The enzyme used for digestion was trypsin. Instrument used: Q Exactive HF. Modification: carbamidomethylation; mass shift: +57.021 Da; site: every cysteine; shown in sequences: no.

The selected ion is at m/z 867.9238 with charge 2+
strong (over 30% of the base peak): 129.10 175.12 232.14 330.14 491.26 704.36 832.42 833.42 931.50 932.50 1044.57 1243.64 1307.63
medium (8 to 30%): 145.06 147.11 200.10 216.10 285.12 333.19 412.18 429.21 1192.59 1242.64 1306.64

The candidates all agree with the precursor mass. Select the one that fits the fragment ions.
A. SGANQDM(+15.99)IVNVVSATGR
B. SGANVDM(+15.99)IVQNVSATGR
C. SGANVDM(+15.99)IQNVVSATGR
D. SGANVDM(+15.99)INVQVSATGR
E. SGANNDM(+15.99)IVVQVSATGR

Option: B; peptide: SGANVDM(+15.99)IVQNVSATGR.

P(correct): 0.99
Peak identities: 175.12 = y1 | 232.14 = y2 | 333.19 = y3 | 491.26 = y5 | 704.36 = y7 | 832.42 = y8 | 931.50 = y9 | 1044.57 = y10 | 1306.64 = y12 | 145.06 = b2 | 216.10 = b3 | 330.14 = b4 | 429.21 = b5 | 1242.64 = y12-CH4SO | 412.18 = b5-NH3 | 833.42 = y8 13C